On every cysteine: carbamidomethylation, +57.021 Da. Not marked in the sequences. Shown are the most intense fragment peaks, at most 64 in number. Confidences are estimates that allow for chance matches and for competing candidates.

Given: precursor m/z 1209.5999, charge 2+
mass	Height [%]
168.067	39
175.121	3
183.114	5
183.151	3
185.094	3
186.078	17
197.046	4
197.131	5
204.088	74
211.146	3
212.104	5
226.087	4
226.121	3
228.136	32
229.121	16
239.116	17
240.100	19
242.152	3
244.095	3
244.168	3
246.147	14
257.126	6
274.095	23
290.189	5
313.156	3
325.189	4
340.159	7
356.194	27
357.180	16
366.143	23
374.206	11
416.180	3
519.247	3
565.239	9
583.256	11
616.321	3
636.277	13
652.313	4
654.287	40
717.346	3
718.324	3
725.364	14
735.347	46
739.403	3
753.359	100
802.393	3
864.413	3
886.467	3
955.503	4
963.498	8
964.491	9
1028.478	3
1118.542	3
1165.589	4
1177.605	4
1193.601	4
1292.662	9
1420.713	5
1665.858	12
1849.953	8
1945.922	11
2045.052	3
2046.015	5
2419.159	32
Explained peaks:
m/z 246.147: y2 +QV
m/z 374.206: y3 +Q
m/z 1665.858: y15
m/z 239.116: b2 +TH
m/z 583.256: b5 +TQD
m/z 654.287: b6 +A
m/z 753.359: b7 +V
m/z 963.498: b9 +PL
m/z 1945.922: b18
m/z 228.136: y2-H2O
m/z 229.121: y2-NH3
m/z 356.194: y3-H2O
m/z 357.180: y3-NH3
m/z 565.239: b5-H2O
m/z 636.277: b6-H2O
m/z 735.347: b7-H2O
m/z 725.364: a7
m/z 183.151: internal PL-CO
m/z 197.131: internal VP
m/z 211.146: internal PL
m/z 244.095: internal QD
m/z 257.126: internal QQ
m/z 416.180: internal TQDA
Ranking:
* THTQDAVPLTLGQEFSGYVQQV (0.90)
PTMs: none | Chemical formula: C107H164N28O36 | Error: -0.4 ppm | Explained intensity: 53% | Protein's organism: Mus musculus | Measured neutral mass: 2417.185 Da | Cleavage: one end was not made by the enzyme

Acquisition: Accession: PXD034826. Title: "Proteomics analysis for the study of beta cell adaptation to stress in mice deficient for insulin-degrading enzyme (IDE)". Species sampled: Mus musculus. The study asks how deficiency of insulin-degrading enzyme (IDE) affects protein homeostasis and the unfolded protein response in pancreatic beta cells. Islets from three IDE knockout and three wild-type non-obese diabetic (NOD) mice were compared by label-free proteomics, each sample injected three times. Experimental condition: strain: NOD; material: pancreatic islets. Proteolytic enzyme: trypsin. Measured on timsTOF. Peaks come from MaxQuant's processed lists, in which most multiply charged fragments are given as 1+.